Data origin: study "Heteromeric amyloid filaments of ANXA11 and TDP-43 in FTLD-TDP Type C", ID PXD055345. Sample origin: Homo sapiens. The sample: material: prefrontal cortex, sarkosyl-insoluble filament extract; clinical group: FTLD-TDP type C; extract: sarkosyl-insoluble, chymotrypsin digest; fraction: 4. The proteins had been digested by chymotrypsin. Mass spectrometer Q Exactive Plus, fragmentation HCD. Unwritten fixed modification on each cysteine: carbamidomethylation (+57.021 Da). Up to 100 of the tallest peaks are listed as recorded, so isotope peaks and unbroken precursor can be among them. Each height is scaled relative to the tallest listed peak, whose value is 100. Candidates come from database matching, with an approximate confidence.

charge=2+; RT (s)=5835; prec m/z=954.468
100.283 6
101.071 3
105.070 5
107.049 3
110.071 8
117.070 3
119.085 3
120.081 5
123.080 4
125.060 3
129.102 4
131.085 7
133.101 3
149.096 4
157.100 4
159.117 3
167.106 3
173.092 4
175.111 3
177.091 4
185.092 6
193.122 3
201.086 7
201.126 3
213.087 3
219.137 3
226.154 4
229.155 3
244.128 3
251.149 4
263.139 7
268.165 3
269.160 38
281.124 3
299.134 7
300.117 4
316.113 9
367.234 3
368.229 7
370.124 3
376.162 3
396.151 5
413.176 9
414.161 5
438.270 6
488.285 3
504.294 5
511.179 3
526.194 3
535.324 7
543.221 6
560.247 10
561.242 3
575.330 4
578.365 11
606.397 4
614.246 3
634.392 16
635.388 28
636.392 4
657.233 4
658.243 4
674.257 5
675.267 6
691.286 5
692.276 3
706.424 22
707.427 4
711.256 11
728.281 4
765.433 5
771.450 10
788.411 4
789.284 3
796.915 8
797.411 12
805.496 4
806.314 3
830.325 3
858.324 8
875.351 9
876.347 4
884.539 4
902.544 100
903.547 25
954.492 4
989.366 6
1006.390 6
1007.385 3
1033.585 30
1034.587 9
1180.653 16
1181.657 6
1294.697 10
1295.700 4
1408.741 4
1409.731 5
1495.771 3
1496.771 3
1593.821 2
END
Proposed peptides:
1) AEDPSNNFMPVAGPLVHL, 99%
PTMs: none
Monoisotopic mass: 1906.9247 Da
Bond coverage: 14 of 17
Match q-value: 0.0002
Source protein: Methylcrotonoyl-CoA carboxylase subunit alpha, mitochondrial (MCCC1, Q96RQ3)
Organism: Homo sapiens
Observed mass: 1906.921 Da
Residues whose order the peaks leave open: A1-E2, P14-L15, H17-L18
Assigned peaks: 110.071 [imm H]; 120.081 [imm F]; 173.092 [a2]; 185.092 [internal-PS]; 201.086 [b2]; 213.087 [internal-DP]; 251.149 [y2-H2O]; 268.165 [internal-PVA]; 269.160 [y2]; 281.124 [internal-PSN-H2O]; 299.134 [internal-PSN]; 300.117 [internal-DPS]; 316.113 [b3]; 367.234 [internal-GPLV]; 368.229 [y3]; 376.162 [internal-NNF]; 413.176 [internal-PSNN]; 414.161 [internal-DPSN]; 535.324 [internal-PVAGPL]; 560.247 [internal-PSNNF]; 578.365 [y5]; 614.246 [b6]; 635.388 [y6]; 636.392 [y6 13C]; 691.286 [internal-PSNNFM]; 706.424 [y7]; 707.427 [y7 13C]; 711.256 [b7-NH3]; 728.281 [b7]; 796.915 [y15²⁺]; 797.411 [y15²⁺ 13C]; 805.496 [y8]; 858.324 [b8-NH3]; 875.351 [b8]; 876.347 [b8 13C]; 902.544 [y9]; 903.547 [y9 13C]; 989.366 [b9-NH3]; 1006.390 [b9]; 1007.385 [b9 13C]; 1033.585 [y10]; 1034.587 [y10 13C]; 1180.653 [y11]; 1181.657 [y11 13C]; 1294.697 [y12]; 1295.700 [y12 13C]; 1408.741 [y13]; 1495.771 [y14]; 1496.771 [y14 13C]